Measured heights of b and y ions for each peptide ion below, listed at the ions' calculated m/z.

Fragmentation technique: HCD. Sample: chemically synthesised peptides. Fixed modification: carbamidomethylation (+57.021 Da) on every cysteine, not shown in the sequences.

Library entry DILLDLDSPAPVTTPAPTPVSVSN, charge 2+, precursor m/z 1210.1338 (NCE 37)
342.202=999 = b3
229.118=559 = b2
602.314=426 = y6
220.093=419 = y2
570.313=315 = b5
968.505=184 = y10
800.415=180 = y8
455.286=154 = b4
683.397=93 = b6
133.061=92 = y1
885.456=84 = b8
406.193=44 = y4
798.424=39 = b7
1053.546=39 = b10

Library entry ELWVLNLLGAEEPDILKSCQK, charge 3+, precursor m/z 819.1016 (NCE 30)
1088.577=999 = y9
737.864=596 = y13++
429.213=519 = b3
794.406=499 = y14++
1474.721=400 = y13
522.234=381 = y4
544.792=369 = y9++
964.512=361 = y17++
650.329=308 = y5
763.413=290 = y6
907.969=234 = y16++
243.134=230 = b2
1346.662=221 = y11
1217.620=218 = y10
876.497=204 = y7
528.282=184 = b4
850.948=182 = y15++
609.313=136 = y10++
709.353=119 = y12++
1417.699=108 = y12
1014.046=95 = y18++
435.202=83 = y3
147.113=83 = y1
1587.805=76 = y14
673.835=72 = y11++
496.266=55 = y8++
868.493=54 = b7
991.524=54 = y8
275.171=50 = y2
1107.085=31 = y19++
755.409=30 = b6
641.366=28 = b5
438.752=17 = y7++

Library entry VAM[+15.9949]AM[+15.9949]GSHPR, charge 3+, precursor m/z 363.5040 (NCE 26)
272.172=999 = y2
553.284=990 = y5
495.218=635 = y9++
771.357=589 = y7
459.700=525 = y8++
386.182=467 = y7++
171.113=448 = b2
700.320=428 = y6
496.263=281 = y4

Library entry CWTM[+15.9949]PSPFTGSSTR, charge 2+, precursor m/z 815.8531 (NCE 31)
1036.506=999 = y10
852.421=250 = y8
347.117=249 = b2
448.165=221 = b3
1284.589=93 = y12
939.453=92 = y9
608.300=75 = y6
1183.541=74 = y11
175.119=54 = y1
507.252=47 = y5
595.200=43 = b4
426.714=36 = y8++
518.757=31 = y10++
755.368=29 = y7
592.274=19 = y11++
363.199=19 = y3
276.167=15 = y2

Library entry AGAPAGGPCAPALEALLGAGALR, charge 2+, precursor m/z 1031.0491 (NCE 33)
1251.742=999 = y13
931.501=291 = y20++
544.320=241 = y6
1579.862=198 = y16
841.525=161 = y9
1322.779=154 = y14
970.568=143 = y10
657.404=118 = y7
1693.905=99 = y18
810.356=94 = b10
482.236=89 = b7
1636.884=87 = y17
1083.652=86 = y11
416.262=82 = y4
297.156=80 = b4
790.435=76 = y16++
770.488=76 = y8
739.319=57 = b9
425.214=56 = b6
175.119=56 = y1
1154.689=50 = y12
368.193=47 = b5
967.020=44 = y21++
1482.810=44 = y15
487.299=37 = y5
1764.943=34 = y19
288.203=31 = y2
200.103=29 = b3
359.240=17 = y3
1091.530=13 = b13
579.289=13 = b8
626.375=12 = y13++
882.975=10 = y19++
818.946=9 = y17++
129.066=7 = b2

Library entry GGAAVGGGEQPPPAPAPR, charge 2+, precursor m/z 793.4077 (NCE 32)
802.457=999 = y8
1230.623=508 = y13
257.124=372 = b4
705.404=183 = y7
440.262=181 = y4
186.087=156 = b3
1173.601=137 = y12
930.516=115 = y9
356.193=102 = b5
1329.691=91 = y14
608.352=76 = y6
1116.580=69 = y11
784.358=69 = b10
272.172=59 = y2
1059.558=43 = y10
656.300=41 = b9
413.214=27 = b6
175.119=21 = y1
511.299=18 = y5
527.257=18 = b8
470.236=17 = b7
881.411=17 = b11
1146.554=13 = b14
343.209=8 = y3
1400.728=5 = y15
978.464=5 = b12
615.815=5 = y13++
115.050=3 = b2